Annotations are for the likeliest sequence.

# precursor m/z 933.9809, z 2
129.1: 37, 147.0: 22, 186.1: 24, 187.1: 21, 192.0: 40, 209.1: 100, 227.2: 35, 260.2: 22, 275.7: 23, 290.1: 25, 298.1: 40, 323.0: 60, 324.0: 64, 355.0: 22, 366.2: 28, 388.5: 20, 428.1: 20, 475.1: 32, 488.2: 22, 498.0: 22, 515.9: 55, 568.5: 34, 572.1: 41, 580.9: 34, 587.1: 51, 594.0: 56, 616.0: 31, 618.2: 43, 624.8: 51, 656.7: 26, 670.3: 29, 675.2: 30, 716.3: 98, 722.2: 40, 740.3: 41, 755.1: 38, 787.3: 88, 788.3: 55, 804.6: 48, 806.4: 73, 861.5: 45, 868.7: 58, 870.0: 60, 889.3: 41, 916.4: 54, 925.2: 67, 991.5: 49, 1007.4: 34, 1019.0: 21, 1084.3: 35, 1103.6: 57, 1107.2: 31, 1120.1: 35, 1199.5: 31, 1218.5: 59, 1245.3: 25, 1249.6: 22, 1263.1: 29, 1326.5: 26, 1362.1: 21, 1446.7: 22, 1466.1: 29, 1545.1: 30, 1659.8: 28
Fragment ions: 129.1: y1-H2O+; 147.0: y1+; 209.1: b2+; 260.2: y2+; 323.0: b3+; 804.6: b14++; 861.5: y7+; 925.2: prec-H2O++; 1103.6: y9+; 1218.5: y10+
Candidates:
1) AHNVQVDLEKTQDELK	99%
Modified residues: none
Matched intensity: 20%
Backbone bonds with an ion: 7 of 15
Residues the ladder does not order: A1-H2, V4-V6, L8-E9, K10-E14

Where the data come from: organism=Xenopus laevis. Experimental condition: material: egg extract; extract: biotinylated H3.3 N-terminal tail peptide pull-down, streptavidin beads. The protein sample was treated with trypsin for digestion. Instrument: Orbitrap Fusion (fragmentation by HCD). Fragment tolerance: 0.5 m/z.